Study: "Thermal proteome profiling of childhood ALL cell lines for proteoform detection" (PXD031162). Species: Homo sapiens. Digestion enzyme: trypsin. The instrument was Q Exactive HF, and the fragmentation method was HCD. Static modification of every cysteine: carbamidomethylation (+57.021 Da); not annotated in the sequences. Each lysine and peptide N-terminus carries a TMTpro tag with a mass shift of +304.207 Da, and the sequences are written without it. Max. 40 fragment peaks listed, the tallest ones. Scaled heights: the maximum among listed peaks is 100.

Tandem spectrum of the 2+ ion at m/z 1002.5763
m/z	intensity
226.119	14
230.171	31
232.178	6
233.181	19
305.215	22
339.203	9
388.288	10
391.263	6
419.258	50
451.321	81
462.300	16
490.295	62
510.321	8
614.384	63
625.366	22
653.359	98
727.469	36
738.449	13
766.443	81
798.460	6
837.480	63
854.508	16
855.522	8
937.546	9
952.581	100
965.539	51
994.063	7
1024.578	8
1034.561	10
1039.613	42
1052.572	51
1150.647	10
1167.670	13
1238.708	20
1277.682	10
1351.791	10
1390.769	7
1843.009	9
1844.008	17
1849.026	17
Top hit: NAYLAQSPQLYK
Conf.: very strong
PTMs: only the fixed ones | Chemical formula: C80[13C]14H148N18[15N]4O25 | Calculated monoisotopic mass: 2003.1337 Da | Bonds covered: 11 of 11 | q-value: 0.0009 | Taxon: Homo sapiens | Cleavage: one end was not made by the enzyme | Stretches of unproven order: none
Labelled peaks: 451.321 y1 | 614.384 y2 | 727.469 y3 | 855.522 y4 | 952.581 y5 | 1039.613 y6 | 1167.670 y7 | 1238.708 y8 | 1351.791 y9 | 419.258 b1 | 490.295 b2 | 653.359 b3 | 766.443 b4 | 837.480 b5 | 965.539 b6 | 1052.572 b7 | 1277.682 b9 | 1390.769 b10 | 1150.647 y7-17 | 1034.561 b7-18 | 391.263 a1 | 462.300 a2 | 625.366 a3 | 738.449 a4 | 937.546 a6 | 1024.578 a7 | 994.063 precursor-17^2 | 226.119 internal PQ | 339.203 internal PQL | 305.215 whole tag